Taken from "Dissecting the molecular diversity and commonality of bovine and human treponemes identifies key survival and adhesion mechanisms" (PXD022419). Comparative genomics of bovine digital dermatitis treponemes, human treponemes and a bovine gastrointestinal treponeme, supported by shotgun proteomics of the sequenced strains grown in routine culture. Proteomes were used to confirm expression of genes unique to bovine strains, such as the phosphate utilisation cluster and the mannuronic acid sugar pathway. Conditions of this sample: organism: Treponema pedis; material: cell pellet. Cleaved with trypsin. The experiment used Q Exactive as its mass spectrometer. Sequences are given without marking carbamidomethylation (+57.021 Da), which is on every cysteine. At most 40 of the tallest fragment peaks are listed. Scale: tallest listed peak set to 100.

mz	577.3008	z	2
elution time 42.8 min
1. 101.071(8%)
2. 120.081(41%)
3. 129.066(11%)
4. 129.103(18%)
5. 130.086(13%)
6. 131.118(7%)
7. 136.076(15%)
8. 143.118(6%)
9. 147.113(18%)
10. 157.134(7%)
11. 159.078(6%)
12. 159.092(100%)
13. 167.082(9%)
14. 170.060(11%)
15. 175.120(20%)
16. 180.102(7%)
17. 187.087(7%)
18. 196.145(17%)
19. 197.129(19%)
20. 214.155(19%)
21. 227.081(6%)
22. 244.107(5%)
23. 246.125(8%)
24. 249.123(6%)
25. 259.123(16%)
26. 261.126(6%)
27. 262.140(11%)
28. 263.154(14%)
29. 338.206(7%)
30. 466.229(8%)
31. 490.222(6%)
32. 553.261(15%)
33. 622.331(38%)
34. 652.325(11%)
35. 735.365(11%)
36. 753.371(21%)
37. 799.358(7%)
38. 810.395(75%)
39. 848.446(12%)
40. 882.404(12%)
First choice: QILM[+15.9949]VSGFDK (0.70); else QLLM[+15.9949]VSGFDK (0.25)
The I/L forms fit the peaks equally well.
Interpreted peaks, assuming the first:
120.081,immonium F
214.155,a2
147.113,y1
129.103,y1-H2O
553.261,y5
130.086,y1-NH3
848.446,y8-CH4SO
262.140,y2
735.365,y7-CH4SO
652.325,y6
101.071,a1
466.229,y4
338.206,b3-NH3
799.358,y7